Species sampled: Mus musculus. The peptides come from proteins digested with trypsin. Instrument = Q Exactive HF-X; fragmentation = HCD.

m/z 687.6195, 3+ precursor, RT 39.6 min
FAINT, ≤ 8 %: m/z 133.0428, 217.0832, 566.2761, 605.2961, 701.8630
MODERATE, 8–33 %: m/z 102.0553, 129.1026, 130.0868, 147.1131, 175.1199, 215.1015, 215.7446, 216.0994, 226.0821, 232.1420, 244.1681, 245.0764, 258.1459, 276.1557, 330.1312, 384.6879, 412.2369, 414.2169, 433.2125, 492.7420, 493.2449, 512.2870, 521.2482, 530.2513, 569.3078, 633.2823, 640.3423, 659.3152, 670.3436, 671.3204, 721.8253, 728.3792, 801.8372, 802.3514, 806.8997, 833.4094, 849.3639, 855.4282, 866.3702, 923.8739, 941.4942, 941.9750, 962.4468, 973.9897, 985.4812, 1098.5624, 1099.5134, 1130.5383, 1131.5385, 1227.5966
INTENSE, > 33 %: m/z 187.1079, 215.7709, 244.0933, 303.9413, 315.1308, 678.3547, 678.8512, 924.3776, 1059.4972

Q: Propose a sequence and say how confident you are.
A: DVDEC[+57.0215]AGNTHLC[+57.0215]QEEQR [99%]

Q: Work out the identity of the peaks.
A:
175.1199 y1
849.3639 y6
962.4468 y7
1099.5134 y8
721.8253 y12^2+
801.8372 y13^2+
866.3702 y14^2+
923.8739 y15^2+
215.1015 b2
330.1312 b3
414.2169 y3-H2O
671.3204 y5-H2O
187.1079 a2
102.0553 imm(E)
133.0428 imm(C(cam))
924.3776 y15^2+ isotope

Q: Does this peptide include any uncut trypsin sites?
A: None were missed.

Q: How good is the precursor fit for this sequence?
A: Theoretical m/z 687.6181; mass error +2.1 ppm.

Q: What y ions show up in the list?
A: y1, y6, y7, y8, y12, y13, y14 and y15.

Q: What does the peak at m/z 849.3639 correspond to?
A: m/z: 849.3639 | Ion: y6 | Description: the last 6 residues (CQEEQR), charge 1+